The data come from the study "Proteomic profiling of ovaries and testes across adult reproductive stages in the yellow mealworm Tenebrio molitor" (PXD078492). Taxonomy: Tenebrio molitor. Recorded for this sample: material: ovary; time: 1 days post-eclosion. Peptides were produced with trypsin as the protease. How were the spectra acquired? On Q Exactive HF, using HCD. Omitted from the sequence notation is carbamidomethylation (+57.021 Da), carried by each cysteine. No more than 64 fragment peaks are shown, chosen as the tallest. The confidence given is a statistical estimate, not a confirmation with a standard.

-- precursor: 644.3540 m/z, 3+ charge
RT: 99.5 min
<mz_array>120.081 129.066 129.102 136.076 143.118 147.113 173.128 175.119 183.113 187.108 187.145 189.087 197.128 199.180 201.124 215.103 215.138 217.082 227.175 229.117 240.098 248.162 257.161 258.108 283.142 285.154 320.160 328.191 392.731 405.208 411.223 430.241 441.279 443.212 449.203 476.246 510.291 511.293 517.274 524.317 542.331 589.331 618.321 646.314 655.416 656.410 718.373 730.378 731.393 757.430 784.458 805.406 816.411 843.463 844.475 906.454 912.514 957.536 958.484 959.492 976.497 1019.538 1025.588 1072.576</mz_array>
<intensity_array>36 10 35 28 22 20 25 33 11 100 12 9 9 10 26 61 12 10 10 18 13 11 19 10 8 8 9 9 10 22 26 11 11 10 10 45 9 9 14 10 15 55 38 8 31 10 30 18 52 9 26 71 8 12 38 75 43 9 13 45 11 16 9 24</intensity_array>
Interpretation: KAQLTIEQLTSELATER (confidence 0.99)
Modified residues: none
Monoisotopic mass: 1930.0371 Da
Precursor mass error: +1.6 ppm
Bond coverage: 12 of 16
Source protein: Myosin heavy chain, non-muscle (GEV33_013563, A0A8J6LDN7)
Residues: 2218-2234
Protein's organism: Tenebrio molitor
Residues the ladder does not order: K1-L4, T15-E16
Annotation: 175.119 = y1+, 183.113 = b2-NH3+, 392.731 = b7++, 405.208 = y3+, 441.279 = b4+, 476.246 = y4+, 524.317 = b5-H2O+, 542.331 = b5+, 589.331 = y5+, 655.416 = b6+, 718.373 = y6+, 784.458 = b7+, 805.406 = y7+, 906.454 = y8+, 912.514 = b8+, 1019.538 = y9+
Looks chimeric with: DVIDLGYVYTK/2 at m/z 643.34, with 147.113 = y1+, 215.103 = b2+, 248.162 = y2+, 411.223 = y3+, 443.212 = b4+, 510.291 = y4+, 730.378 = y6+, 843.463 = y7+, 958.484 = y8+